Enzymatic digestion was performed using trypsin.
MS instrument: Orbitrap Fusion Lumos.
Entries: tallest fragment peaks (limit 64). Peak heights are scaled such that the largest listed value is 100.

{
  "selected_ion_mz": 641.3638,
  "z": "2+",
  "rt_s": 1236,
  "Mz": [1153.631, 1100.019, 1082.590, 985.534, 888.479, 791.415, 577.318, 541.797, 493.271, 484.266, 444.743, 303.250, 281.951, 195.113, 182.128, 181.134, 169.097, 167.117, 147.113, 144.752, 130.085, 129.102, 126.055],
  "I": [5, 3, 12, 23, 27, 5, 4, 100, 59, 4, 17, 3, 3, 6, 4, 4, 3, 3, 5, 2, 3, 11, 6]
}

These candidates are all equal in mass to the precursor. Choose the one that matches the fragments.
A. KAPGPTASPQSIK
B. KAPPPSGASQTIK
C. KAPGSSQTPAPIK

The answer is B.

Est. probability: 0.99
Labelled peaks: y1-H2O+ 129.102, y1-NH3+ 130.085, y1+ 147.113, int PP-CO 167.117, int AP 169.097, b2-H2O+ 182.128, int PP 195.113, y9++ 444.743, y10-H2O++ 484.266, y10++ 493.271, y11++ 541.797, y12++ 577.318, y9+ 888.479, y10+ 985.534, y11+ 1082.590, y12+ 1153.631